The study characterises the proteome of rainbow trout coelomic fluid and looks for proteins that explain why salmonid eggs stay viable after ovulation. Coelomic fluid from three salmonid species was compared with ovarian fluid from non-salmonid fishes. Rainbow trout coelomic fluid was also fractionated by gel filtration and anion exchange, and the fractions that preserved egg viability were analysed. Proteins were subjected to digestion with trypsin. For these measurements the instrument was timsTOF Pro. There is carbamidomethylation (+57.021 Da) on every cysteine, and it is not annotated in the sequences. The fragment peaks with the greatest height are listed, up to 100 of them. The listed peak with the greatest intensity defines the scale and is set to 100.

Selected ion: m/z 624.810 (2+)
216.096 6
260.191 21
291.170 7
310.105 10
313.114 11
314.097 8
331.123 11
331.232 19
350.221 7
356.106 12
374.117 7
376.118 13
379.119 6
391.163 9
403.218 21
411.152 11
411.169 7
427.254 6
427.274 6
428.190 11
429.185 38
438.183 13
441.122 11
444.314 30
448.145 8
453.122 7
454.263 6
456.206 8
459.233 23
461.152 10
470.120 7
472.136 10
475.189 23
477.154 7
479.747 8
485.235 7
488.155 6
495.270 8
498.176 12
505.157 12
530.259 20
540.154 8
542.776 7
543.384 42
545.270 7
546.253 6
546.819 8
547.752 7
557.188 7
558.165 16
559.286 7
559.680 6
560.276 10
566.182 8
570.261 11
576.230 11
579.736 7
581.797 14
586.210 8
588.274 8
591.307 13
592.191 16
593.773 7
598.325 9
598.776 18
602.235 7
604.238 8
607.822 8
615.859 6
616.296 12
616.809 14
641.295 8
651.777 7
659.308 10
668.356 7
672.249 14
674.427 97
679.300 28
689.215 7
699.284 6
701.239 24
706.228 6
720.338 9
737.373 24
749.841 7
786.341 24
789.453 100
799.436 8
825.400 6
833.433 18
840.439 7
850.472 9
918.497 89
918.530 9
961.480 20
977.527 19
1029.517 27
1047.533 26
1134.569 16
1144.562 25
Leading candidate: NSEEDMVLALK
Certainty: 99%
Not ruled out: none
Modifications: none; Calculated monoisotopic mass: 1247.6068 Da; Bond coverage: 9 of 10; Order not shown by the fragments: L10-K11
Matched peaks:
- y2, 260.191
- b3-H2O, 313.114
- b3-NH3, 314.097
- b3, 331.123
- y3, 331.232
- int(EED-H2O), 356.106
- int(EED), 374.117
- int(EDM), 376.118
- y4, 444.314
- int(SEED), 461.152
- int(EEDM), 505.157
- y5, 543.384
- b5-H2O, 557.188
- b5-NH3, 558.165
- prec-NH3++, 616.296
- y6, 674.427
- b6-NH3, 689.215
- b6, 706.228
- y7, 789.453
- y8, 918.497
- y9-H2O, 1029.517
- y9, 1047.533
- y10, 1134.569